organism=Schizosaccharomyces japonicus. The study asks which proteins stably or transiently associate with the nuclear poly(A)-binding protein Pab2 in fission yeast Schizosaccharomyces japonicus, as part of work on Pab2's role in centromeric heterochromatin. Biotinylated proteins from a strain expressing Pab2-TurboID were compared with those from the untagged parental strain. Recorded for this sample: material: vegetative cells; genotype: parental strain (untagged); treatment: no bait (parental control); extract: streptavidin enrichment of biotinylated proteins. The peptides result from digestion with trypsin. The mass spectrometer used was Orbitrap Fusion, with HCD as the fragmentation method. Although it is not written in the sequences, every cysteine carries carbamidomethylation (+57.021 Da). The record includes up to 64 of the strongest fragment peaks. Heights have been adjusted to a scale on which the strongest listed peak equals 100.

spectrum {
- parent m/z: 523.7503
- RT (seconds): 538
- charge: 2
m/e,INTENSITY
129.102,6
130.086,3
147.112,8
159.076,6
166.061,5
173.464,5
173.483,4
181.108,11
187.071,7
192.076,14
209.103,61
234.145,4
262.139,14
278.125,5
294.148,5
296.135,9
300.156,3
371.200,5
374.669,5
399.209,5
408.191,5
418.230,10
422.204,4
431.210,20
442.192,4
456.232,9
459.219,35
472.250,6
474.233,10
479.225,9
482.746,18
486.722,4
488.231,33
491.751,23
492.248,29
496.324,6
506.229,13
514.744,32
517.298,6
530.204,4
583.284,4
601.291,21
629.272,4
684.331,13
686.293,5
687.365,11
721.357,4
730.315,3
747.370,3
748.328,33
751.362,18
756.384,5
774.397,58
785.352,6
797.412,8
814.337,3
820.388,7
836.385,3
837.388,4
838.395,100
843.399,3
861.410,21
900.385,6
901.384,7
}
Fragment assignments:
mz,ion
129.10,y1-H2O
130.09,y1-NH3
147.11,y1
181.11,a2
209.10,b2
262.14,y2
278.13,b3-H2O
296.14,b3
418.23,y4
456.23,y9-CH4SO++
479.23,y9-H2O++
488.23,y9++
491.75,p-CH4SO++
514.74,p-H2O++
517.30,y5
530.20,b5
629.27,b6
686.29,b7
687.37,y7-CH4SO
721.36,b8-CH4SO
751.36,y7
774.40,y8-CH4SO
785.35,b8
820.39,y8-H2O
836.39,b9-CH4SO
838.40,y8
900.39,b9
Leading candidate: AHSSM(+15.99)VGVDK
Confidence: firm
Mods: oxidation on M5; Monoisotopic mass: 1045.4862 Da; Mass error: -0.2 ppm; Cleavages seen: 8 of 9; Source protein: Phosphoglycerate kinase (pgk1, B6K4U7); Residues: 170-179; Precursor neutral mass: 1045.486 Da
Probably co-isolated: GELM(+15.99)ETHSK (2+), giving b2 187.07, y2 234.15, b3 300.16, y3 371.20, y4 472.25, y5 601.29, y6 748.33, b7 814.34, y7 861.41